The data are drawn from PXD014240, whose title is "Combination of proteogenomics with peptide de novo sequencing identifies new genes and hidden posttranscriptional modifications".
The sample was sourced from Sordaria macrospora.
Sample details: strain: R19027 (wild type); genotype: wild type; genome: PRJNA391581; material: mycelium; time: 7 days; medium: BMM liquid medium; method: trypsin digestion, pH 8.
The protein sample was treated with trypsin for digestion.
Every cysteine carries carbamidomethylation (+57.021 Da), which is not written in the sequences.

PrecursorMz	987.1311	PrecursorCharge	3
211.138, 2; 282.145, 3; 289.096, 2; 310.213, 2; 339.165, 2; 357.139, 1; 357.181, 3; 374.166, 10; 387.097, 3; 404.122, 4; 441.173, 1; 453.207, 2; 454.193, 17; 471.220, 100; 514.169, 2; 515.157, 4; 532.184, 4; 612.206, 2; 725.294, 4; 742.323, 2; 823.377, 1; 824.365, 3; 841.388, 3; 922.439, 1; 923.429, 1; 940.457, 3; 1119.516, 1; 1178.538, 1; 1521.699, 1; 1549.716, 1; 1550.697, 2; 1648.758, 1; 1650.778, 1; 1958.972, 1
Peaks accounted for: 374.166 (y(4)); 471.220 (y(5)); 1648.758 (y(16)); 404.122 (b(3)); 532.184 (b(4)); 742.323 (b(6)); 841.388 (b(7)); 940.457 (b(8)); 357.139 (y(4)-NH3); 453.207 (y(5)-H2O); 454.193 (y(5)-NH3); 387.097 (b(3)-NH3); 514.169 (b(4)-H2O); 515.157 (b(4)-NH3); 612.206 (b(5)-NH3); 725.294 (b(6)-NH3); 823.377 (b(7)-H2O); 824.365 (b(7)-NH3); 922.439 (b(8)-H2O); 923.429 (b(8)-NH3); 282.145 (int PPS); 289.096 (int CQ); 310.213 (int PLV); 339.165 (int PPSG)
Best candidate: QDCQPLVVGGQEYKEDLGTNSGLPPSGN, 90%
PTMs: only the fixed ones | Chemical formula: C124H195N35O47S | Calculated mass: 2958.3665 Da | Precursor error: +1.7 ppm